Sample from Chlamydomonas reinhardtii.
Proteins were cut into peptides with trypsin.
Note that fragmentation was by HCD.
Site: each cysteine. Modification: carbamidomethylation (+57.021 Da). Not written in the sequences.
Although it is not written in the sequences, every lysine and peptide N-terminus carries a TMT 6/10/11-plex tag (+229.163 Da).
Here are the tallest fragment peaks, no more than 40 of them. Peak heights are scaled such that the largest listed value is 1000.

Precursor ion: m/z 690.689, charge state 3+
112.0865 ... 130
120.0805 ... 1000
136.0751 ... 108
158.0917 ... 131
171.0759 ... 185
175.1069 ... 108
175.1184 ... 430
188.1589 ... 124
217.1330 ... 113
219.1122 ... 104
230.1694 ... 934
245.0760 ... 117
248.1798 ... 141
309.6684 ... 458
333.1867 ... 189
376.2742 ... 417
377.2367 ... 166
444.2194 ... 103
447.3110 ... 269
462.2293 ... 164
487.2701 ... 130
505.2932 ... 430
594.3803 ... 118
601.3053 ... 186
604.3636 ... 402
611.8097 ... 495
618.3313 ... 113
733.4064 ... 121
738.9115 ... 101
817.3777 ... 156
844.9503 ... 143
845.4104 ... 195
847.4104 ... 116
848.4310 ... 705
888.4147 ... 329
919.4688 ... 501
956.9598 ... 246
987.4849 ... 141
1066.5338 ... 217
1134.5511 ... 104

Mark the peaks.
y1 at 175.1184, y3 at 333.1867, y4 at 462.2293, y5 at 618.3313, y5^2+ at 309.6684, y11^2+ at 611.8097, y16^2+ at 847.4104, b1 at 377.2367, b3 at 505.2932, b4 at 604.3636, b5 at 733.4064, b6 at 848.4310, b7 at 919.4688, b8 at 1066.5338, y1-NH3 at 158.0917, y4-H2O at 444.2194, y5-NH3 at 601.3053, y7-NH3 at 817.3777, y8-NH3 at 888.4147, y9-NH3 at 987.4849, y10-NH3 at 1134.5511, internal AF at 219.1122, internal ED at 245.0760, imm(R-NH3) at 112.0865, imm(F) at 120.0805, cleaved tag at 230.1694

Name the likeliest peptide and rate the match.
1. FGAVEDAFVATDRETGR (very high, 99%)

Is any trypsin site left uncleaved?
The chain stayed uncut after R13, which makes 1.

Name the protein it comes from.
RRM domain-containing protein (CHLRE_09g392350v5, A0A2K3DDE6), residues 26 to 42.

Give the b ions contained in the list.
b1, b3, b4, b5, b6, b7 and b8.